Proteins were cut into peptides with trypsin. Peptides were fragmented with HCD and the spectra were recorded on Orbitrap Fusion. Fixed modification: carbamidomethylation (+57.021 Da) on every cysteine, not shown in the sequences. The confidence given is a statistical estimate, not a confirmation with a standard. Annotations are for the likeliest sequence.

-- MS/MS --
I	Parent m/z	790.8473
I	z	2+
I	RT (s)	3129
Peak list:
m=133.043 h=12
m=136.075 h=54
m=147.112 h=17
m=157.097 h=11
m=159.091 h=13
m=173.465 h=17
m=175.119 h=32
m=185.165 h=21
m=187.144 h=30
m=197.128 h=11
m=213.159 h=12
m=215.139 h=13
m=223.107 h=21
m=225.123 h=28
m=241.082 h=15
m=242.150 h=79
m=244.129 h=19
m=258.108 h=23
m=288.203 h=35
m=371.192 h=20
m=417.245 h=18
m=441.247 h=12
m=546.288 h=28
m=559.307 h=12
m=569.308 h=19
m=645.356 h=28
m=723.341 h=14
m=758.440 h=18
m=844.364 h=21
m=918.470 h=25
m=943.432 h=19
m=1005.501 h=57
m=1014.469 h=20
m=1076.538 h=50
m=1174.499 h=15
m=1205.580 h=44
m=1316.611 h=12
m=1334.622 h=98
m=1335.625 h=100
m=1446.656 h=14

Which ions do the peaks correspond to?
147.112: y1, 441.247: y3, 569.308: y5, 844.364: y7, 943.432: y8, 1014.469: y9, 1174.499: y10, 157.097: b2, 244.129: b3, 133.043: immonium C(cam), 136.075: immonium Y

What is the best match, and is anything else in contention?
GVSYCAVCDGAFFK
Estimated confidence: 99%
Other possibilities: n/a

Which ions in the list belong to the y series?
y1, y3, y5, y7, y8, y9 and y10.

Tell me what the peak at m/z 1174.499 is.
That peak, m/z 1174.499, is y10: the last 10 residues (CAVCDGAFFK), charge 1+.

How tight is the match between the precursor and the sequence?
The deviation from the calculated m/z of 790.8472 is +0.1 ppm.

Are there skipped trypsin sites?
No missed sites.